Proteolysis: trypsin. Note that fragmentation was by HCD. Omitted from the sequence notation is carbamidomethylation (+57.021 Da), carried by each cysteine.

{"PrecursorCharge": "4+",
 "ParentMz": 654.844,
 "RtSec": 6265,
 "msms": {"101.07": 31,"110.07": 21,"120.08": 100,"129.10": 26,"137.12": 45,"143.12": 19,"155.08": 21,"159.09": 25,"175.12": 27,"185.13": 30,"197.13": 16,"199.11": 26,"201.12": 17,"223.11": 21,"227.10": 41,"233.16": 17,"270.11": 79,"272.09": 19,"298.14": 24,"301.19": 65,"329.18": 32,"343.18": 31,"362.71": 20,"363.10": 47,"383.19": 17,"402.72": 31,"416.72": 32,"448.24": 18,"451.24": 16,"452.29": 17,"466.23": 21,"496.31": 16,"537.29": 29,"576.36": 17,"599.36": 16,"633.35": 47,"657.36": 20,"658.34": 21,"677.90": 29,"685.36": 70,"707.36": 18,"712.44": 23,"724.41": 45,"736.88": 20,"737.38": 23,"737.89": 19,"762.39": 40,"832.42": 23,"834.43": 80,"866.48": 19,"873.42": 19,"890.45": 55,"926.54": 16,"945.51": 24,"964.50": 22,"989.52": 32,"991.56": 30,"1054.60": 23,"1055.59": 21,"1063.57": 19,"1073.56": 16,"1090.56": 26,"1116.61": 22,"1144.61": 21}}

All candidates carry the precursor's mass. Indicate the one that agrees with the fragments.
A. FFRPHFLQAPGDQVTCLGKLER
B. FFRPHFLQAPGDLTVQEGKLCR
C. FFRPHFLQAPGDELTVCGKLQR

B
Ion matches (b and y): 12 for A, 17 for B and 13 for C.

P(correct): 99%
Peak annotations:
- 101.07: immonium Q
- 110.07: immonium H
- 120.08: immonium F
- 175.12: y1
- 270.11: internal PGD
- 329.18: internal TVQ
- 343.18: b5++
- 383.19: internal PGDL
- 416.72: b6++
- 448.24: y3
- 451.24: b3
- 537.29: b8++
- 633.35: y5
- 657.36: a5
- 685.36: b5
- 707.36: b12++
- 736.88: y13++
- 737.38: y13++ M+1
- 762.39: y6
- 832.42: b6
- 873.42: y7-NH3
- 890.45: y7
- 945.51: b7
- 989.52: y8
- 1090.56: y9
- 1116.61: a9
- 1144.61: b9